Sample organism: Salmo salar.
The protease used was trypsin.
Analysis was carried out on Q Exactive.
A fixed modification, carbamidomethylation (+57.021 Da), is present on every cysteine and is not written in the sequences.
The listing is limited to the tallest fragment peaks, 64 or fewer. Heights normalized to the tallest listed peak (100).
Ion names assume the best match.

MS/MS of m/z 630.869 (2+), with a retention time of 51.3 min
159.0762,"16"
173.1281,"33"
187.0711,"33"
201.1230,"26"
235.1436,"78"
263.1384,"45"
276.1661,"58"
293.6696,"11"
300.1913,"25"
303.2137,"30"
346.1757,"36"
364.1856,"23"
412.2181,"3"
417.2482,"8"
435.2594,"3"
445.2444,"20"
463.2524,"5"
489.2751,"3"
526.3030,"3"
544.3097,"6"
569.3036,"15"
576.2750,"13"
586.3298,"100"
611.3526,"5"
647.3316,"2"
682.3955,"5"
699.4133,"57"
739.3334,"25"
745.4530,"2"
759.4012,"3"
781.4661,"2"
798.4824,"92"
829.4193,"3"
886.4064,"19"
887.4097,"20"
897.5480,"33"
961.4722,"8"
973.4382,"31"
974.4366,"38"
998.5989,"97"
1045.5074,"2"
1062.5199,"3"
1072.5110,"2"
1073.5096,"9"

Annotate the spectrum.
303.2137,y2 +KR
489.2751,y4 +GE
586.3298,y5 +P
293.6696,y5^2
699.4133,y6 +L
798.4824,y7 +V
897.5480,y8 +V
998.5989,y9 +T
263.1384,b2 +YV
364.1856,b3 +T
463.2524,b4 +V
569.3036,y5-NH3
346.1757,b3-H2O
445.2444,b4-H2O
544.3097,b5-H2O
235.1436,a2
435.2594,a4
173.1281,internal VT-CO
201.1230,internal VT
300.1913,internal VTV
412.2181,internal PGEK

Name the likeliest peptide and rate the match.
YVTVVLPGEKR (firm)
Likely co-fragmented peptide: GEVSFYNADTR (2+), giving b2 187.0711, y2 276.1661, y5 576.2750, y6 739.3334, y7 886.4064, y8 973.4382